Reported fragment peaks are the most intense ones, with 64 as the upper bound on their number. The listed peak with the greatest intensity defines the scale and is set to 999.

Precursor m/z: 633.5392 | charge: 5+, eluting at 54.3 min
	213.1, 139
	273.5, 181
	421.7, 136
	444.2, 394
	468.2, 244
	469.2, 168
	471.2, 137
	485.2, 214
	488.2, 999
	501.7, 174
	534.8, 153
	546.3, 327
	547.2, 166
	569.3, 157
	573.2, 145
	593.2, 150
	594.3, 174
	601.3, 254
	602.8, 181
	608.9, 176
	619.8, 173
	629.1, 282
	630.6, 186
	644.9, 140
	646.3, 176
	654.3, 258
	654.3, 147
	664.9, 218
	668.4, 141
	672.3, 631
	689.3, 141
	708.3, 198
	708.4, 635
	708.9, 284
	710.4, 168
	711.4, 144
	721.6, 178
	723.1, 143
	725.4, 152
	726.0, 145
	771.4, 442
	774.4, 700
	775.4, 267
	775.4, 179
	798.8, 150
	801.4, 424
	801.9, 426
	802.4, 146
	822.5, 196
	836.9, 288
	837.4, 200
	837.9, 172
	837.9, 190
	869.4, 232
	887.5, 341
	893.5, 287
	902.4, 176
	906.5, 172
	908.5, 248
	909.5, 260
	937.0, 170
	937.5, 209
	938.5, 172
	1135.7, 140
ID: LN(+0.98)HHLSALFGLSSLAWSGHLIHVAIPESR
Reliability: highly likely
Mass error: -4.1 ppm; Backbone bonds with an ion: 15 of 28; Protein: Photosystem I P700 chlorophyll a apoprotein A2 (psaB, P19431); Observed mass: 3162.660 Da; Order not fixed by the main ion series: L1-A7, F9-G10, G18-I21, P26-R29
Annotated peaks:
- y4, 488.2
- y5, 601.3
- y6, 672.3
- y7, 771.4
- y8, 908.5
- y12++, 664.9
- y13++, 708.4
- y14++, 801.9
- y15++, 836.9
- y16++, 893.5
- y17++, 937.5
- b7, 774.4
- b8, 887.5
- b8++, 444.2
- b10++, 546.3
- b11++, 602.8
- b12++, 646.3
- y4-NH3, 471.2
- b4-H2O, 485.2
- b8-H2O, 869.4
- b17-H2O++, 909.5
- y6-H2O or y18+++, 654.3
- b7 13C, 775.4

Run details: Organism(s): Euglena gracilis. Sample conditions: strain: NIES-48; material: cells; treatment: aerobic; medium: nitrogen-free modified Cramer-Myers medium pH 3.5; extract: K-epsilon-GG ubiquitin remnant peptide enrichment; method: timsTOF HT, 60 min gradient, DDA. The protein sample was treated with trypsin for digestion. The fragment scans are low resolution (about ±0.5 m/z).